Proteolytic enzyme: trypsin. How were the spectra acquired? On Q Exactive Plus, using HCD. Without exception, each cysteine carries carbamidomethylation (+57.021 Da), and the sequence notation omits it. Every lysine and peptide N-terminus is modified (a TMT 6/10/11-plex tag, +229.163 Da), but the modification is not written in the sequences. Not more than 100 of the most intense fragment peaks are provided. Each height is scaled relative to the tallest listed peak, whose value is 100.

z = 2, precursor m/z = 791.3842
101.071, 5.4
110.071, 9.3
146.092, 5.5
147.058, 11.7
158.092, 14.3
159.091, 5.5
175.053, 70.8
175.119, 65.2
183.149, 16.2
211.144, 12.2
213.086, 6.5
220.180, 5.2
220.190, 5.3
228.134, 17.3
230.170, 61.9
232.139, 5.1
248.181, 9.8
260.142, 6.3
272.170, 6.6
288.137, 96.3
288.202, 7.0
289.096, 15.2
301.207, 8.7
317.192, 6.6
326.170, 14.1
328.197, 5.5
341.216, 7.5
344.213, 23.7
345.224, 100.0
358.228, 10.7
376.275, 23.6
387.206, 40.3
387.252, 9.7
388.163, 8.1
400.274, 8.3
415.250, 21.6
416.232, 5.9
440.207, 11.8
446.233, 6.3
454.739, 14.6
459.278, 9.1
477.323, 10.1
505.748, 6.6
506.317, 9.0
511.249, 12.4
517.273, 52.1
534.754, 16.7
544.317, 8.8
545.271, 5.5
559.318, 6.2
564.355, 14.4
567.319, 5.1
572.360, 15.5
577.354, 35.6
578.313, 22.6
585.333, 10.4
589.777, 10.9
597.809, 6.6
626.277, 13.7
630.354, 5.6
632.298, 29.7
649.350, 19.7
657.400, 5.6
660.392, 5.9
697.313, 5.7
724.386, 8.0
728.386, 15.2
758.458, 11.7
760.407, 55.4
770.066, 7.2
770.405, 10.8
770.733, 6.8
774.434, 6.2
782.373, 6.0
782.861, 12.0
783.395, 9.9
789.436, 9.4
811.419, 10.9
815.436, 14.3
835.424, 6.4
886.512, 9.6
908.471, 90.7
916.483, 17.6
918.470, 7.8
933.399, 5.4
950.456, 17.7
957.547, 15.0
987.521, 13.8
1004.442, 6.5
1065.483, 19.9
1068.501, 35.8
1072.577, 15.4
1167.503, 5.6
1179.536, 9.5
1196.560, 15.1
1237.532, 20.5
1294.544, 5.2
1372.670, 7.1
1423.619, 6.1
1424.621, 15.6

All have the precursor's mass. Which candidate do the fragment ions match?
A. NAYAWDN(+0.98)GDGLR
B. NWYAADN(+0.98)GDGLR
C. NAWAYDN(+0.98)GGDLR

A

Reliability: fairly high, 90%
Labelled peaks:
  175.119 y(1) +R
  288.202 y(2) +L
  345.224 y(3) +G
  517.273 y(5) +GD
  632.298 y(6) +N(+0.98)
  933.399 y(8) +WD
  1004.442 y(9) +A
  1167.503 y(10) +Y
  344.213 b(1) +N
  415.250 b(2) +A
  578.313 b(3) +Y
  649.350 b(4) +A
  835.424 b(5) +W
  950.456 b(6) +D
  1065.483 b(7) +N(+0.98)
  1237.532 b(9) +GD
  1294.544 b(10) +G
  158.092 y(1)-NH3
  328.197 y(3)-NH3
  387.252 a(2)
  782.373 parent-H2O++
  782.861 parent-NH3++
  159.091 immonium W
  230.170 whole tag